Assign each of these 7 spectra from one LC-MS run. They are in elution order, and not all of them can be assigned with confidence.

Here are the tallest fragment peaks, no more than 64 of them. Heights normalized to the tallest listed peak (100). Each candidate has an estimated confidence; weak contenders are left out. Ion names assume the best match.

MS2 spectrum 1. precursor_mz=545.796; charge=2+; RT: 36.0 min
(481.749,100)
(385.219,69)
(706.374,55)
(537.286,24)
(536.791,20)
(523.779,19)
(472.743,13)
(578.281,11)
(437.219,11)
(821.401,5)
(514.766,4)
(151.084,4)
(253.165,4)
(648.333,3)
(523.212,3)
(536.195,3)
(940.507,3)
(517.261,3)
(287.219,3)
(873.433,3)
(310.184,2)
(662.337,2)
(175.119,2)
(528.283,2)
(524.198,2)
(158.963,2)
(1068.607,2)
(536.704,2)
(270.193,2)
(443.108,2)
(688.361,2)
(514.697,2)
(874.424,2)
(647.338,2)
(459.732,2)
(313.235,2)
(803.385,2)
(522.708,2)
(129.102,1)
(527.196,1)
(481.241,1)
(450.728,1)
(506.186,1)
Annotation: no assignments
Interpretation: unknown

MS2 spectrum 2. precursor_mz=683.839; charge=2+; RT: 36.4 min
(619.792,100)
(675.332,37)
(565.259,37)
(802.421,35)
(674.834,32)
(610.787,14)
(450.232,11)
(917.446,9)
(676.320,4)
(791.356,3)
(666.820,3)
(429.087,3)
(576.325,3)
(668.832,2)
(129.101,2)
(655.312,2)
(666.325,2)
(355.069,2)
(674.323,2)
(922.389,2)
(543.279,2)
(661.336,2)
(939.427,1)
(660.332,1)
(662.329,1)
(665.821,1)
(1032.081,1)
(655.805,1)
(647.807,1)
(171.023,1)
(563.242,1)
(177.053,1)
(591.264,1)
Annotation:
  129.101 y1-18
  450.232 b4
  565.259 b5
  576.325 y4
  610.787 b10(2+)
  619.792 y10(2+)
  674.834 parent-18(2+)
  675.332 parent-17(2+)
  791.356 b7
  802.421 y6
  917.446 y7
Interpretation: KLADDPESWRK and a sodium ion in place of a proton (+21.982 Da), position not fixed by the fragments
Match confidence: 90%
Protein: Pre-mRNA-splicing factor ATP-dependent RNA helicase-like protein cdc28 (cdc28, Q10752)

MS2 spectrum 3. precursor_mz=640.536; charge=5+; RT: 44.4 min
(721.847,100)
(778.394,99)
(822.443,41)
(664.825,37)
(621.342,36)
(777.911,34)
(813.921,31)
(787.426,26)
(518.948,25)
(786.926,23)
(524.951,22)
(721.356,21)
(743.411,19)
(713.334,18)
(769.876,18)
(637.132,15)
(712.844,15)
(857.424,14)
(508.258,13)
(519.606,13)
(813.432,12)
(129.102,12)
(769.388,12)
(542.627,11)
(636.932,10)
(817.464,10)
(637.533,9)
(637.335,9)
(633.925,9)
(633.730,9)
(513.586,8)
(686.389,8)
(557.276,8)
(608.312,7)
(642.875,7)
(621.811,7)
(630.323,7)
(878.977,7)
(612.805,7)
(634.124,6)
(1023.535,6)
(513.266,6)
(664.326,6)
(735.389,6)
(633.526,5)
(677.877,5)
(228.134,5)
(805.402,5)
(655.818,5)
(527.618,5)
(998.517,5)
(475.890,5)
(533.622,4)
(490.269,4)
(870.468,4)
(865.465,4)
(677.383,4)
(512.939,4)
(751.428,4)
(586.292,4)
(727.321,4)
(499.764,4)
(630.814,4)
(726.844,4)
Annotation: no assignments
Interpretation: not identified

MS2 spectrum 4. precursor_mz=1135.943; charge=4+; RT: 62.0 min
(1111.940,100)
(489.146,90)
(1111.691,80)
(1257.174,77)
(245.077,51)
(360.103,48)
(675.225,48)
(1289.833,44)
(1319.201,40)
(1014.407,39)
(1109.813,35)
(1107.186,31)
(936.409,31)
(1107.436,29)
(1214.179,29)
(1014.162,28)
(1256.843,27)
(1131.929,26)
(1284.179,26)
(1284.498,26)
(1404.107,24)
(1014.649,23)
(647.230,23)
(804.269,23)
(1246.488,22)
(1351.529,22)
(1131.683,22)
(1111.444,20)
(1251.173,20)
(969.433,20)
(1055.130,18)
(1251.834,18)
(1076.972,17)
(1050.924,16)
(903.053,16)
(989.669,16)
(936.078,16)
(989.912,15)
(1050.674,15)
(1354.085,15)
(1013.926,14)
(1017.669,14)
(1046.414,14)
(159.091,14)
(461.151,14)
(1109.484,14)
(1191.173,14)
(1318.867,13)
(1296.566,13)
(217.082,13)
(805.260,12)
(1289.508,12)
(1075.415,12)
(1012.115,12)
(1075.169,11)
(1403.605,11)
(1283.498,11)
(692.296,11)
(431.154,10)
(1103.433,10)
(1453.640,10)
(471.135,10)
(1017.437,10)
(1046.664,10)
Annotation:
  159.091 Imm-W
  217.082 a2
  245.077 b2
  360.103 b3
  431.154 DEW internal
  461.151 a4
  471.135 b4-18
  489.146 b4
  647.230 a5
  675.225 b5
  692.296 y11(2+)
  804.269 b6
  903.053 y24(3+)
  936.078 y25(3+)
  936.409 y25(3+) 13C
  1012.115 y27(3+)
  1055.130 y28(3+)
  1076.972 y18(2+)
  1107.186 y37(4+)
  1107.436 y37(4+) 13C
  1111.444 parent-98(4+)
  1111.691 parent-98(4+) 13C
  1111.940 parent-98(4+) 13C2
  1131.683 parent-17(4+)
  1131.929 parent-17(4+) 13C
  1246.488 y32(3+)
  1289.508 y33(3+)
  1289.833 y33(3+) 13C
  1296.566 y10
  1351.529 y34(3+)
  1354.085 y24(2+)
  1403.605 y25(2+)
  1404.107 y25(2+) 13C
Interpretation: DEDEWESDEY[Phospho]EEVVDGSASHPIEEDSVSTDFQNHDYEK
Match confidence: 65%
Runners-up: DEDEWES[Phospho]DEYEEVVDGSASHPIEEDSVSTDFQNHDYEK 20%
Protein: Pre-mRNA-splicing factor ATP-dependent RNA helicase-like protein cdc28 (cdc28, Q10752)

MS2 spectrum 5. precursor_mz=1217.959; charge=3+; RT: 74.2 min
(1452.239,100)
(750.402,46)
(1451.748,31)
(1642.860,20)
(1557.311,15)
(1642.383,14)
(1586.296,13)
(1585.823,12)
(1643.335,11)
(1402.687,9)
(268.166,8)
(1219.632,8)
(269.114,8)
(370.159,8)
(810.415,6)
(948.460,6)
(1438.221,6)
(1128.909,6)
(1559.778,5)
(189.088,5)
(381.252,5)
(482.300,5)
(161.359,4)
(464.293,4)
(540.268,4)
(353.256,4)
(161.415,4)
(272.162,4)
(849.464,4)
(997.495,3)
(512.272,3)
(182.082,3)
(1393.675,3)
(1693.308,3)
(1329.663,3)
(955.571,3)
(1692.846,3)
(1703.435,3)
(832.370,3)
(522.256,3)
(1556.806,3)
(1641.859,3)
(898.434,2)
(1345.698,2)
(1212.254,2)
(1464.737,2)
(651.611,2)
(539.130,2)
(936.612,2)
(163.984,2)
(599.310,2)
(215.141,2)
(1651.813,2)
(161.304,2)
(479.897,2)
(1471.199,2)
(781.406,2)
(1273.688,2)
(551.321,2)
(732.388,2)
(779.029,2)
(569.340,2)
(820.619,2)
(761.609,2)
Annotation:
  182.082 y1
  268.166 PIG internal
  269.114 y2
  272.162 GLT internal
  370.159 y3
  381.252 PIGL internal
  482.300 PIGLT internal
  512.272 b5-18
  522.256 y5-18
  540.268 y5
  599.310 b6-18
  732.388 y7-18
  750.402 y7
  849.464 y8
  898.434 b16(2+)
  997.495 b18(2+)
  1345.698 y12-18
  1393.675 b25-17(2+)
  1451.748 b26(2+)
  1452.239 b26(2+) 13C
  1556.806 b28(2+)
  1641.859 b30(2+)
Interpretation: SIESISLSFPKPC[Carbamidomethyl]SDFVVVPVHETFVPIGLTSY
Match confidence: 90%
Formula: C170H259N37O50S | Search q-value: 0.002 | Protein: Elongator complex protein 1 (elp1, O59704) | Order taken from the database: S1-F16, V19-F25, P27-I28, G29-L30

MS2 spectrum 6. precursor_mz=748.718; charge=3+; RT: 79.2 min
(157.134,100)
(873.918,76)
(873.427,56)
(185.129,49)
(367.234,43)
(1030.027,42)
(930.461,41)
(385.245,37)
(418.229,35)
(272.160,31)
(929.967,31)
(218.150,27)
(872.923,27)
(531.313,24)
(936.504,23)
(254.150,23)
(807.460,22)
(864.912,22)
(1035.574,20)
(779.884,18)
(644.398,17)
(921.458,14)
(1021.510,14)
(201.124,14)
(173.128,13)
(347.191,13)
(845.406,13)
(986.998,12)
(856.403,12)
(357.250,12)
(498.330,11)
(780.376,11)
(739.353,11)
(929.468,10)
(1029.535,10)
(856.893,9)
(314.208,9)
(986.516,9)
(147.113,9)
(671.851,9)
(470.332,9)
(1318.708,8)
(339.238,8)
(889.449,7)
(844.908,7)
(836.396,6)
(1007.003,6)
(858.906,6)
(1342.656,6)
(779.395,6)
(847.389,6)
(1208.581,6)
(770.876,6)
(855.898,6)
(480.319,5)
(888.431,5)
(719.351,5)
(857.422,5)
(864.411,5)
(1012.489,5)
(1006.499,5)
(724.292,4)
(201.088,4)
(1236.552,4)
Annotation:
  147.113 y1
  157.134 a2
  185.129 b2
  201.088 AE internal
  201.124 y2-17
  218.150 y2
  254.150 b3-18
  272.160 b3
  314.208 ISL internal
  347.191 y3
  357.250 a4
  367.234 b4-18
  385.245 b4
  418.229 y4
  470.332 a5
  480.319 b5-18
  498.330 b5
  531.313 y5
  644.398 y6
  770.876 y14-18(2+)
  779.884 y14(2+)
  807.460 y7
  836.396 y15-18(2+)
  845.406 y15(2+)
  864.912 y16-18(2+)
  873.918 y16(2+)
  921.458 y17-18(2+)
  930.461 y17(2+)
  936.504 y8
  986.998 y18(2+)
  1021.510 y19-18(2+)
  1035.574 y9
Interpretation: AISLLGMSEPSVVEYLIAEAK with an aluminium ion in place of three protons (+23.958 Da); the site is not settled
Match confidence: 90%
Protein: Pre-mRNA-splicing factor ATP-dependent RNA helicase-like protein cdc28 (cdc28, Q10752)

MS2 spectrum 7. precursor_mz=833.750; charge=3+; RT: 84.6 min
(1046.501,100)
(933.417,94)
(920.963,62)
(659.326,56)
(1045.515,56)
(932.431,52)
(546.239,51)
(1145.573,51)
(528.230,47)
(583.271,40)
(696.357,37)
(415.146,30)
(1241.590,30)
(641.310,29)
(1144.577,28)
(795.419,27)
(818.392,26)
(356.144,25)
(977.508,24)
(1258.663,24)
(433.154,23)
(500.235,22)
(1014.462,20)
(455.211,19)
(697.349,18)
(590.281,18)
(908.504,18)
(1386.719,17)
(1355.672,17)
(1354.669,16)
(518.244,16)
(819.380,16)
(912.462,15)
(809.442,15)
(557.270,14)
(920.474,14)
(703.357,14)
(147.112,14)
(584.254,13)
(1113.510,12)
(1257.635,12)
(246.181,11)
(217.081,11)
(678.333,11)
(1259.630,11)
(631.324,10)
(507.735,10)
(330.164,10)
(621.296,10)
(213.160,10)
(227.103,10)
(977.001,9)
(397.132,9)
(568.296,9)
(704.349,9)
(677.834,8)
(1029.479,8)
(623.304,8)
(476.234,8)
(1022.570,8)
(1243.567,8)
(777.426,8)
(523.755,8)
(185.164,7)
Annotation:
  147.112 y1
  185.164 LV-28 internal
  213.160 LV internal
  217.081 b2
  227.103 PE internal
  246.181 y2
  330.164 TDI internal
  356.144 PEE internal
  415.146 b4-18
  433.154 b4
  455.211 PEEV internal
  476.234 y4
  518.244 a5
  523.755 y9(2+)
  528.230 b5-18
  546.239 b5
  583.271 PEEVQ internal
  590.281 y5
  641.310 b6-18
  659.326 b6
  696.357 PEEVQL internal
  703.357 y6
  818.392 y7
  912.462 y16-17(2+)
  920.963 y16(2+)
  933.417 y8
  977.508 y17(2+)
  1014.462 b9
  1029.479 y9-17
  1046.501 y9
  1113.510 b10
  1145.573 y10
  1241.590 b11
  1258.663 y11
  1354.669 b12
  1355.672 b12 13C
  1386.719 y12
Interpretation: ESTDILPEEVQLVLN[Deamidated]DLNDDVK
Match confidence: 90%
Formula: C107H175N25O43 | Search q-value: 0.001 | Protein: Pre-mRNA-splicing factor cwf28 (cwf28, O43031) | Order taken from the database: E1-S2, T3-D4, P7-E9

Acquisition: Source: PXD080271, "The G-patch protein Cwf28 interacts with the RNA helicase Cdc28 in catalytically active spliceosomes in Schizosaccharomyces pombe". The biological source of the sample is Schizosaccharomyces pombe. The study asks which proteins associate with the essential fission yeast G-patch protein Cwf28, to place it within the spliceosome. Native Cwf28-containing complexes were isolated by tandem affinity purification from a TAP-tagged strain and identified by LC-MS/MS. Two biological replicates were each measured in technical duplicate, with no control pulldown. Digestion was done with trypsin. Spectra from LTQ Orbitrap Elite, fragmentation method HCD.